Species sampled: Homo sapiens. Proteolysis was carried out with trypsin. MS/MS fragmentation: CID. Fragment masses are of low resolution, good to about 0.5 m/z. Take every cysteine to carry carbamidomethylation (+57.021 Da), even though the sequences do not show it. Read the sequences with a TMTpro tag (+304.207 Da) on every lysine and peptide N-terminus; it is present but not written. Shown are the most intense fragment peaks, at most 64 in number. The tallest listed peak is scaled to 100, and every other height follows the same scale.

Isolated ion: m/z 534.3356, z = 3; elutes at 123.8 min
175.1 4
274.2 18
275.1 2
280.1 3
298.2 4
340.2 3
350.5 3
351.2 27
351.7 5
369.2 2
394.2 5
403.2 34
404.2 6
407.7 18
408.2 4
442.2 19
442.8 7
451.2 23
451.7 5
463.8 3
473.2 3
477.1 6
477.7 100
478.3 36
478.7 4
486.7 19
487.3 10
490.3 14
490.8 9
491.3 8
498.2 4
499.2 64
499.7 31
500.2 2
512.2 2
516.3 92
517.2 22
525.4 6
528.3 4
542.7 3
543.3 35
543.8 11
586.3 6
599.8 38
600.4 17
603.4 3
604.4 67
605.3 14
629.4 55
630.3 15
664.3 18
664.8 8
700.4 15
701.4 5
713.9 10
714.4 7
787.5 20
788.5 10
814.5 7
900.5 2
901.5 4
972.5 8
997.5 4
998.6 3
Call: VSIPLSAIIEVR
Chance of being right: 99%
Mods: only the fixed ones; Elemental formula: C67[13C]7H130N16[15N]2O20; Mass error: -2.2 ppm; Share of listed intensity explained: 74%
Peak assignments:
y1 175.1
y2 274.2
y6(2+) or b4(2+) 351.2
y7(2+) 394.2
y3 403.2
b5(2+) 407.7
b6(2+) or y8(2+) 451.2
b2-H2O 473.2
b7-H2O(2+) 477.7
b7(2+) 486.7
y9-H2O(2+) 490.3
y4-H2O 498.2
y9(2+) 499.2
y4 516.3
y4 13C 517.2
b8(2+) 543.3
b3-H2O 586.3
b9(2+) 600.4
b3 604.4
b3 13C 605.3
y5 629.4
y5 13C 630.3
b10(2+) 664.3
y6 700.4
b11(2+) 713.9
y7 787.5
y7 13C 788.5
b5 814.5
y8 900.5
b6 901.5
b7 972.5
y9 997.5
y9 13C 998.6